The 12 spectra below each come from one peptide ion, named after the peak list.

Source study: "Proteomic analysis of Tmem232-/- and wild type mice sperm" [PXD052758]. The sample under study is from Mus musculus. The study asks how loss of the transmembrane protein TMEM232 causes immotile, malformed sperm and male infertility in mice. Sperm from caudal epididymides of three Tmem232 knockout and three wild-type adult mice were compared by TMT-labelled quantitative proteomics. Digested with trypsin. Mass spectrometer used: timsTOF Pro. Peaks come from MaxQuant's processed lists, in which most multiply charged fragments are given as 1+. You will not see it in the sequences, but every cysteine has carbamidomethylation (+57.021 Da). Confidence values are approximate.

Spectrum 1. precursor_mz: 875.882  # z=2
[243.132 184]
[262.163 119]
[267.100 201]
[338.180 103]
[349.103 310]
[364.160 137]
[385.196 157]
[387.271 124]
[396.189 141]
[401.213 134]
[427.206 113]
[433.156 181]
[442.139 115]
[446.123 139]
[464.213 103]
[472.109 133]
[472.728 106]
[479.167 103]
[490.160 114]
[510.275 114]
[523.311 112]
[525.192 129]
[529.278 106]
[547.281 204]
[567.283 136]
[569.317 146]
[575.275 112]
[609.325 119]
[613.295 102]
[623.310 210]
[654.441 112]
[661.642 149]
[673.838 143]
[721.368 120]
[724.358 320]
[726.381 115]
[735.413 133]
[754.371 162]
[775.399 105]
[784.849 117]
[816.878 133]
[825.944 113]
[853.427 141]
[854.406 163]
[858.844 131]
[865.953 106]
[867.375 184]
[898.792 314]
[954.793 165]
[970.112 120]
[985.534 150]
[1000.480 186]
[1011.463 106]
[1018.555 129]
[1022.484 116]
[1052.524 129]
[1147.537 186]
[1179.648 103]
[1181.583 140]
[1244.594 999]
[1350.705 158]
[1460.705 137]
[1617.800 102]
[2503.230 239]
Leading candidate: CMGGTPFFEDSSLFR
Certainty: secure
Explained peaks: 349.103 b3 | 427.206 y7++ | 609.325 y5 | 724.358 y6 | 867.375 precursor-NH3++ | 1000.480 y8 | 1147.537 y9 | 1244.594 y10

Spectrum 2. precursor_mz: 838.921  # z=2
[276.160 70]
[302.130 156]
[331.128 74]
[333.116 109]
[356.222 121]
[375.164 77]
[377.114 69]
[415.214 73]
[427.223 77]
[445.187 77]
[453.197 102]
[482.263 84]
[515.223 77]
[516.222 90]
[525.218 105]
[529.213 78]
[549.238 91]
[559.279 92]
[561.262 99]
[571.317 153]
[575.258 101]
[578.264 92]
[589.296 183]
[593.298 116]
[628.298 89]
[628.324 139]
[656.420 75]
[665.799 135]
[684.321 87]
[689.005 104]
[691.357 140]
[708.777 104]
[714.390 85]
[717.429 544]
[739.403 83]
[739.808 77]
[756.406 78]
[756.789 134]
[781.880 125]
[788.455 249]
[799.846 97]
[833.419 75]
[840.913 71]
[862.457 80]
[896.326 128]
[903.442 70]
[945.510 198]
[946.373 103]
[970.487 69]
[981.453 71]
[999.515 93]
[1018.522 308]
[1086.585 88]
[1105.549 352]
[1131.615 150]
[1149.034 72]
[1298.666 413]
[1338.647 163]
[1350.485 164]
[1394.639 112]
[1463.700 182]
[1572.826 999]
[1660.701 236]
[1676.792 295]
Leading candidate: NVACTLDDAPFVLNK
Certainty: probable
Explained peaks: 445.187 b4 | 529.213 b5-NH3 | 717.429 y6 | 788.455 y7 | 1018.522 y9 | 1131.615 y10 | 1463.700 y13

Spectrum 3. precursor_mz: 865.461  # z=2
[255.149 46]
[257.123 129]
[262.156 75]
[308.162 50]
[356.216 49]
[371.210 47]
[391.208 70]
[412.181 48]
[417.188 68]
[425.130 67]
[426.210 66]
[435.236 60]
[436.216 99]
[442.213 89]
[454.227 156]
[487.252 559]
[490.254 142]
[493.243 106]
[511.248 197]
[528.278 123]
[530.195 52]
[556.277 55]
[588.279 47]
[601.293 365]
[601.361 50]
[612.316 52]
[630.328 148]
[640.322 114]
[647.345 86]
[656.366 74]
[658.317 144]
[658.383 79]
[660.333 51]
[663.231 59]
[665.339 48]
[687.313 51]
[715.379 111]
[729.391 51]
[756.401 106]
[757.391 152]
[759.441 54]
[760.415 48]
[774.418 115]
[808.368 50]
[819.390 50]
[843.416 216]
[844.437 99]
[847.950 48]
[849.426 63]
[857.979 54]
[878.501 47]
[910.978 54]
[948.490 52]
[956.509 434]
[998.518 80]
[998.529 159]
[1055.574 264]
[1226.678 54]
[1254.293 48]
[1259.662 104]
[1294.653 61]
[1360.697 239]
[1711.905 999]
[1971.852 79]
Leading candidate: QQLTGFVIELNPENK
Certainty: secure
Explained peaks: 257.123 b2 | 356.216 IEL internal | 454.227 b4-NH3 | 487.252 y4 | 511.248 b5-NH3 | 528.278 b5 | 601.293 y5 | 630.328 y11++ | 658.317 b6-NH3 | 756.401 b7-H2O | 757.391 b7-NH3 | 774.418 b7 | 843.416 y7 | 956.509 y8 | 998.529 b9-H2O | 1055.574 y9 | 1259.662 y11 | 1360.697 y12

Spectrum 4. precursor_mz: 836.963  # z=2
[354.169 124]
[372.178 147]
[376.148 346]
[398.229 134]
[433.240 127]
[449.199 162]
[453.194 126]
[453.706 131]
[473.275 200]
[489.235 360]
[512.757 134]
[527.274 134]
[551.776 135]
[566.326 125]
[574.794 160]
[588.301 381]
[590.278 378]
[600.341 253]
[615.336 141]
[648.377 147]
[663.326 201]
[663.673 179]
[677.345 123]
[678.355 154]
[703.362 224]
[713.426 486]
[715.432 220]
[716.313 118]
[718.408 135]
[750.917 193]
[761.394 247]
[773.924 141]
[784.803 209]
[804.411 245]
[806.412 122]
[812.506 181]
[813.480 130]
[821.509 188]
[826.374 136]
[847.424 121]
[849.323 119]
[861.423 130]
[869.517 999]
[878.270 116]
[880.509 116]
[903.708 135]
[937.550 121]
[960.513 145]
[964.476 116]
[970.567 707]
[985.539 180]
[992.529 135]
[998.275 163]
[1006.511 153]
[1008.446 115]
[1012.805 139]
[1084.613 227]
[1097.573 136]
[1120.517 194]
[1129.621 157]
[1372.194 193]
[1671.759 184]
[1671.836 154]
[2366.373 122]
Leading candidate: AFLEELTGVLQSLPR
Certainty: probable
Explained peaks: 590.278 b5 | 600.341 y5 | 703.362 b6 | 713.426 y6 | 804.411 b7 | 812.506 y7 | 861.423 b8 | 869.517 y8 | 960.513 b9 | 970.567 y9

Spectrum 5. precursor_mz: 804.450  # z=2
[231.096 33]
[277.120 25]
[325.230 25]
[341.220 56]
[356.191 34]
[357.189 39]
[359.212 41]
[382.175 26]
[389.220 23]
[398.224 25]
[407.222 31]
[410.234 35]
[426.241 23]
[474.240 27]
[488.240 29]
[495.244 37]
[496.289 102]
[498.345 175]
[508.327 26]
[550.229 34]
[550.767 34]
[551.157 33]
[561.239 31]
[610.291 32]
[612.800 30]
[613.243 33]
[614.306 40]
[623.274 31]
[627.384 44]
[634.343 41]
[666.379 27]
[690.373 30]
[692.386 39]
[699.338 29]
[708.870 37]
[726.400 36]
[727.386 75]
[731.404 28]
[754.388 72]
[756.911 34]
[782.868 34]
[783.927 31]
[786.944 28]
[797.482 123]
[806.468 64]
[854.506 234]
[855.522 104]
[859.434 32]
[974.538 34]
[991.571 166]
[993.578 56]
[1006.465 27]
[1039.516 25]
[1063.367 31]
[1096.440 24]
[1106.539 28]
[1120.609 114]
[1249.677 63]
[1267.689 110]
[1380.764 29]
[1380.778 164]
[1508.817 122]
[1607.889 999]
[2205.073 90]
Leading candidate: VQIFEHGGLEPLIR
Certainty: secure
Explained peaks: 341.220 b3 | 389.220 QIF internal | 496.289 y9++ | 498.345 y4 | 627.384 y5 | 634.343 y11++ | 708.870 b13-NH3++ | 754.388 b6 | 797.482 y7 | 854.506 y8 | 974.538 y9-NH3 | 991.571 y9 | 1120.609 y10 | 1249.677 y11-H2O | 1267.689 y11 | 1380.764 y12 | 1508.817 y13 | 1607.889 precursor

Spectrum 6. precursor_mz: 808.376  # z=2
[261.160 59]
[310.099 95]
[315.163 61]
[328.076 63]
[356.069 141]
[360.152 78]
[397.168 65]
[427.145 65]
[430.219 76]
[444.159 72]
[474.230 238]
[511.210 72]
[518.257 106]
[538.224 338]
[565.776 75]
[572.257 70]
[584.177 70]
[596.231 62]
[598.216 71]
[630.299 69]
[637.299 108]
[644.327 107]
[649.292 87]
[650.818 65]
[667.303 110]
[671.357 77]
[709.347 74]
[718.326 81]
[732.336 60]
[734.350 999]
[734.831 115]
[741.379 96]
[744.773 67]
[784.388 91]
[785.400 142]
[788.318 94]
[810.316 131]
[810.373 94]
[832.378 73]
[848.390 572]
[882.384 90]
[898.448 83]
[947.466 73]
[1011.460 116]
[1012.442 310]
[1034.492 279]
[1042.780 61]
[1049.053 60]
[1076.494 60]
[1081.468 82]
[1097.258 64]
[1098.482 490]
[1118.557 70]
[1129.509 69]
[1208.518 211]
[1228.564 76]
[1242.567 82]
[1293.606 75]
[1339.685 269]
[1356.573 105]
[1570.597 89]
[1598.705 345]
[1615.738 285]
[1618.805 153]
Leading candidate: FIEQSYNPVSEM(ox)R
Certainty: secure
Explained peaks: 261.160 b2 | 474.230 y4-CH4SO | 518.257 b4 | 538.224 y4 | 637.299 y5 | 734.350 y6 | 734.831 y12++ | 784.388 y7-CH4SO | 848.390 y7 | 882.384 b7 | 1011.460 y8 | 1034.492 y9-CH4SO | 1081.468 y9-NH3 | 1098.482 y9 | 1208.518 y10-H2O | 1615.738 precursor

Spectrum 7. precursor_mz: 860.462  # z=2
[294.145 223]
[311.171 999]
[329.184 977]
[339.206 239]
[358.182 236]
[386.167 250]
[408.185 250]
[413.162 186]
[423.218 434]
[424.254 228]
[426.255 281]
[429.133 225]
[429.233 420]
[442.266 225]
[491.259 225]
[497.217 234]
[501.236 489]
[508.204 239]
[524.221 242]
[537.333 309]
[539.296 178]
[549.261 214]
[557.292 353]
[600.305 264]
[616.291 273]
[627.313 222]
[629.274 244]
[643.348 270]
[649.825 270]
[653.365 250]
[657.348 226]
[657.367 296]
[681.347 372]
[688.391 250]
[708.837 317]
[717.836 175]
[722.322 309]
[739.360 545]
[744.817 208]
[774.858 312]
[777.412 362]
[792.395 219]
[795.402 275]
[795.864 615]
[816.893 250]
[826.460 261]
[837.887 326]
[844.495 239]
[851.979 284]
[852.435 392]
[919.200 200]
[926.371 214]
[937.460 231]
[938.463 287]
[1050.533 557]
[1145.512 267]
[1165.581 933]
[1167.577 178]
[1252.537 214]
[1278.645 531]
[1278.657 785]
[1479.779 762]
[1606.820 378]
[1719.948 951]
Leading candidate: IQSLLDIQEKEFEK
Certainty: secure
Explained peaks: 311.171 b3-H2O | 329.184 b3 | 423.218 y3 | 424.254 b4-H2O | 429.233 SLLD internal | 442.266 b4 | 537.333 b5-H2O | 795.402 y13-NH3++ | 937.460 y7 | 1050.533 y8 | 1165.581 y9 | 1278.657 y10 | 1606.820 y13

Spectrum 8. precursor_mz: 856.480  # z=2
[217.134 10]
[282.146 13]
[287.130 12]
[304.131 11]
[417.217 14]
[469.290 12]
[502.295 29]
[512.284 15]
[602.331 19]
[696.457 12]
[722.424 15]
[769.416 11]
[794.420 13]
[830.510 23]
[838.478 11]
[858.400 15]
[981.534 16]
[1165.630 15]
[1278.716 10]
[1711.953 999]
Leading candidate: TAMLLALQRPDVVER
Certainty: probable
Explained peaks: 287.130 y2-NH3 | 304.131 b3 | 417.217 b4 | 502.295 y4 | 512.284 b5-H2O | 769.416 b14++ | 1165.630 y10-NH3 | 1278.716 y11-NH3 | 1711.953 precursor

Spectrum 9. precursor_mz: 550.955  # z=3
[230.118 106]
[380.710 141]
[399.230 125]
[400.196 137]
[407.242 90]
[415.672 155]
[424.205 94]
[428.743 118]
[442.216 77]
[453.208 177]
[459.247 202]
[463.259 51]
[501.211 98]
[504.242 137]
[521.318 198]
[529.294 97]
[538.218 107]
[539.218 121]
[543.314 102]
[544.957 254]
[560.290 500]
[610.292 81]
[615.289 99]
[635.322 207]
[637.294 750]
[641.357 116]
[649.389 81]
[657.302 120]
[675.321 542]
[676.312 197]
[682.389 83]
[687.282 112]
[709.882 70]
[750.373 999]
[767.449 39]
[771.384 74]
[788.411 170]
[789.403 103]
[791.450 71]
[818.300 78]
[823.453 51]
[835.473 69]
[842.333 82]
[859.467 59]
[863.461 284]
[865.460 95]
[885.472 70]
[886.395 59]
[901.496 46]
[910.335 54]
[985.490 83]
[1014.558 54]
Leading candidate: DVEHGVLLLDTFHR
Certainty: secure
Explained peaks: 407.242 HGVL internal | 442.216 y3-NH3 | 459.247 y3 | 501.211 DTFH internal | 538.218 b5 | 544.957 precursor-H2O+++ | 560.290 y4 | 637.294 b6 | 657.302 y5-H2O | 675.321 y5 | 709.882 y12-H2O++ | 750.373 b7 | 771.384 y6-NH3 | 788.411 y6 | 835.473 a8 | 863.461 b8 | 901.496 y7 | 1014.558 y8

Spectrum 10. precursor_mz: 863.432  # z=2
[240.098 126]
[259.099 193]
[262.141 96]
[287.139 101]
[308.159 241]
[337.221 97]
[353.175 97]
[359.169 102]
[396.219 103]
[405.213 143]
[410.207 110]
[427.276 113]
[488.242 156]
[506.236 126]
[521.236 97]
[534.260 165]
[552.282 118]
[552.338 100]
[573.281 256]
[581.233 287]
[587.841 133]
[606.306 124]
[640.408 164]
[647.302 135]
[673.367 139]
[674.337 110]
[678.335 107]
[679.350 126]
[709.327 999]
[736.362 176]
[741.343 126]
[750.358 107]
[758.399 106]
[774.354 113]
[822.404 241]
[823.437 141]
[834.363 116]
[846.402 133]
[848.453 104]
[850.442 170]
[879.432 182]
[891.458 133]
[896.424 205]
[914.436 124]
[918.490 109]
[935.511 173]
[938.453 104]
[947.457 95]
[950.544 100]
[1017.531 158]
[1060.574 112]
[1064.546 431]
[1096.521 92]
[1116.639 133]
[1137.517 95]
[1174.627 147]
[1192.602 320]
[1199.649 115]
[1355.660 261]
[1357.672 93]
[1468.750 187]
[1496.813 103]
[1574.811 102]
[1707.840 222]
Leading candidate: EQLYQEIIHYFDK
Certainty: secure
Explained peaks: 240.098 b2-H2O | 262.141 y2 | 353.175 b3-H2O | 405.213 QLY internal | 534.260 b4 | 678.335 y10++ | 709.327 y5 | 822.404 y6 | 935.511 y7 | 1017.531 b8 | 1064.546 y8 | 1192.602 y9 | 1355.660 y10 | 1468.750 y11

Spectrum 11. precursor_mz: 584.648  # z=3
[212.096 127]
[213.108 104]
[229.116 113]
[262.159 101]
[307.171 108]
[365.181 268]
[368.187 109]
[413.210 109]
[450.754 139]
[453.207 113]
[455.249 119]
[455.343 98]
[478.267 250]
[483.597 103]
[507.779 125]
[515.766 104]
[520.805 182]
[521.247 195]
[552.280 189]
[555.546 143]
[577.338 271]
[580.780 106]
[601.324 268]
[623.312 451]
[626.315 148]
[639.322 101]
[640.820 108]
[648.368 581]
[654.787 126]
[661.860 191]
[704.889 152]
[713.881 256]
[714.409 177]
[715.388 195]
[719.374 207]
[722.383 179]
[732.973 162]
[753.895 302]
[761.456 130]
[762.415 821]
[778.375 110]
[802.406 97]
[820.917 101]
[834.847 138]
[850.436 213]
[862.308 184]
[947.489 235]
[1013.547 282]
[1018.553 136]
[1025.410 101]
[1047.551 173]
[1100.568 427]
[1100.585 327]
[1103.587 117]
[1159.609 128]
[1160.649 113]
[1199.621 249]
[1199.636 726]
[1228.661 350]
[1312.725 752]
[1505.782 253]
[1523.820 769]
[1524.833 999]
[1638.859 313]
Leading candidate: IDPNIVSDHLAVISMK
Certainty: secure
Explained peaks: 229.116 b2 | 365.181 y3 | 453.207 SDHL internal | 478.267 y4 | 577.338 y5 | 626.315 PNIVSD internal | 648.368 y6 | 704.889 y13-H2O++ | 713.881 y13++ | 722.383 b7-NH3 | 753.895 y14-NH3++ | 761.456 y7 | 762.415 y14++ | 1013.547 y9 | 1100.585 y10 | 1199.636 y11 | 1312.725 y12 | 1523.820 y14 | 1524.833 y14 M+1 | 1638.859 y15

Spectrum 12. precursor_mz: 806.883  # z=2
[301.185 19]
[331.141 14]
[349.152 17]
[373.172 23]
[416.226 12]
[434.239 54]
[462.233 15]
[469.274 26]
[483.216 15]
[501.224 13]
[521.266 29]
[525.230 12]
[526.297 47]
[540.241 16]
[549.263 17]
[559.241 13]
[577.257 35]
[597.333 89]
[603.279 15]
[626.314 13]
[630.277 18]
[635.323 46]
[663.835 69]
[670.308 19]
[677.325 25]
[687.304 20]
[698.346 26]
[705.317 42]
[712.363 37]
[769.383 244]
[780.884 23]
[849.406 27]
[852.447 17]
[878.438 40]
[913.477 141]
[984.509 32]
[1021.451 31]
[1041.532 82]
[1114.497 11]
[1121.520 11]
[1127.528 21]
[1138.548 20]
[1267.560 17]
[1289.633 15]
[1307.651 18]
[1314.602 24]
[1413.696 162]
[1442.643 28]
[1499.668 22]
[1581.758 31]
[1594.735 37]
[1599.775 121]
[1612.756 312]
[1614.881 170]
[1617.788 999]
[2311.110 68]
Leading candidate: LGEGEGSMTKEEFAK
Certainty: probable
Explained peaks: 525.230 b6-H2O | 630.277 b7 | 852.447 y7 | 1127.528 y10 | 1442.643 y13 | 1499.668 y14 | 1612.756 precursor